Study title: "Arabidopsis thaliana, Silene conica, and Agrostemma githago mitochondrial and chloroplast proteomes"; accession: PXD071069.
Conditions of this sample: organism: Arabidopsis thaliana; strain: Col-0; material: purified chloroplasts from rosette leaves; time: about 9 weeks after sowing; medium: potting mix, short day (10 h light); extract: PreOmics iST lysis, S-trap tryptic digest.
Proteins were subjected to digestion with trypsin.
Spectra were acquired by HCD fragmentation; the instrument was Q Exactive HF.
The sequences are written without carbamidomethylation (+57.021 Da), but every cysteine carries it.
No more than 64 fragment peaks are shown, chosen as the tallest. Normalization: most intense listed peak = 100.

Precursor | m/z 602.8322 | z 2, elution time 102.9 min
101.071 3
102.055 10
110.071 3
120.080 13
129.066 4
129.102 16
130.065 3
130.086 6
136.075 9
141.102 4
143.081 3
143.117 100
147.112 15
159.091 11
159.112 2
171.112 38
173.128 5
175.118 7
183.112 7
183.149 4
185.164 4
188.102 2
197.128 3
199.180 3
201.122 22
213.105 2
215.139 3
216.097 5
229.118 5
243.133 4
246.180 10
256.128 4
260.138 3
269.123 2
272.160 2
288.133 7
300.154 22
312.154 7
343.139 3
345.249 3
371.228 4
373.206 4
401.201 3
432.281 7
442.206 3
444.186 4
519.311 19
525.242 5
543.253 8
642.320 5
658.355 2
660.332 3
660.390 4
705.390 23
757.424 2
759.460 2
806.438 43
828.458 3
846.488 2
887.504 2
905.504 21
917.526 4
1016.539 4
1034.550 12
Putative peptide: GLEVTWSSVVK
Confidence: 99%
Elemental formula: C55H89N13O17; Calculated mass: 1203.6499 Da; Explained intensity: 74%; Cleavages seen: 9 of 10; Measured neutral mass: 1203.650 Da
Peak labels: 102.06 imm. E | 129.10 y(1)-H2O | 130.09 y(1)-NH3 | 143.12 a(2) | 147.11 y(1) | 159.09 imm. W | 171.11 b(2) | 173.13 VT-CO internal | 183.11 VT-H2O internal | 201.12 VT internal | 215.14 LE-CO internal | 229.12 EV internal | 243.13 LE internal | 246.18 y(2) | 260.14 TW-CO internal | 272.16 a(3) | 288.13 TW internal | 300.15 b(3) | 345.25 y(3) | 373.21 SSVV internal | 432.28 y(4) | 519.31 y(5) | 705.39 y(6) | 806.44 y(7) | 905.50 y(8) | 1016.54 y(9)-H2O | 1034.55 y(9)